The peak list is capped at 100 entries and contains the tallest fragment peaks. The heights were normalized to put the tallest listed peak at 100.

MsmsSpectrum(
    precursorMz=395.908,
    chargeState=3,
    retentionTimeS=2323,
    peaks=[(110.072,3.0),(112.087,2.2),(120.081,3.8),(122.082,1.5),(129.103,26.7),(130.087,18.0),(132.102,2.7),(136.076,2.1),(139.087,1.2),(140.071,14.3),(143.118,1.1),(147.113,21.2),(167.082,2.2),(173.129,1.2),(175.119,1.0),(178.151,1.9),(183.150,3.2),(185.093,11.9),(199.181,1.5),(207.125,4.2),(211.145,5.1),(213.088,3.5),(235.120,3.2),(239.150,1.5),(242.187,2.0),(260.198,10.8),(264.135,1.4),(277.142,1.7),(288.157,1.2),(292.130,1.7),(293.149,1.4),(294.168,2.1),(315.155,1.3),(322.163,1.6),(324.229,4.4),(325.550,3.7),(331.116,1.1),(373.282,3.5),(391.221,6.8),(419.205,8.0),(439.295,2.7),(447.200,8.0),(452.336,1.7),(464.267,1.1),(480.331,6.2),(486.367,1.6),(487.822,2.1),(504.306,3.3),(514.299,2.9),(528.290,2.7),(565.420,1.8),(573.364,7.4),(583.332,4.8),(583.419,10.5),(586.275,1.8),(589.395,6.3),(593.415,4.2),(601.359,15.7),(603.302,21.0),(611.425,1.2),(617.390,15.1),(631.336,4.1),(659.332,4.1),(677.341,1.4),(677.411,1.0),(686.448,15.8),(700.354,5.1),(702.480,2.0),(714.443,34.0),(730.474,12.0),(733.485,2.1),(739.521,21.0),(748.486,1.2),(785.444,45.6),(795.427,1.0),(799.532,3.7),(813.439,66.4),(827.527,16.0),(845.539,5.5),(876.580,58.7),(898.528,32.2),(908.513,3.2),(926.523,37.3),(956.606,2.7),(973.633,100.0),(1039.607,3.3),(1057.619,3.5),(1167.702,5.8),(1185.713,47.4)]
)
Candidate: [-17.0265]-QTPHRPLILK, near certain
Mods: cyclisation to pyroglutamate on the N-terminus
Elemental formula: C55H92N16O13
Backbone bonds with an ion: 8 of 9
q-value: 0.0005
Protein match: Signal transducer and activator of transcription 2 (STAT2, P52630)
Taxon: Homo sapiens
Precursor neutral mass: 1184.702 Da
Residues the ladder does not order: Q1-T2
Annotation:
ion	m/z
y1	147.113
y2	260.198
y3	373.282
y4	486.367
y5	583.419
y6	739.521
y7	876.580
y8	973.633
b2	213.088
b4	447.200
b5	603.302
b6	700.354
b7	813.439
b8	926.523
b9	1039.607
y1-H2O	129.103
y1-NH3	130.087
y2-H2O	242.187
y8-NH3	956.606
b3-H2O	292.130
b5-NH3	586.275
b5-H2O^2+	293.149
b7-H2O	795.427
b8-H2O	908.513
a2	185.093
a4	419.205
a7	785.444
a8	898.528
prec	1185.713
int. PL-CO	183.150
int. PH-CO	207.125
int. PL	211.145
int. PH	235.120
int. HR	294.168
int. PLI	324.229
int. PHR	391.221
int. RPLI	480.331
int. HRPL	504.306
int. PHRPL	601.359
int. PHRPLI	714.443
imm H	110.072
imm R-NH3	112.087

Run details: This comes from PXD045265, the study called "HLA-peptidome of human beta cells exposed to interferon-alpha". The sample was sourced from Homo sapiens. The sample: strain: ECN90 beta-cell line; material: pancreatic beta cells; treatment: interferon-alpha; fraction: odd HPLC fractions pool. Prep note: protease digestion skipped. Which instrument? Q Exactive HF.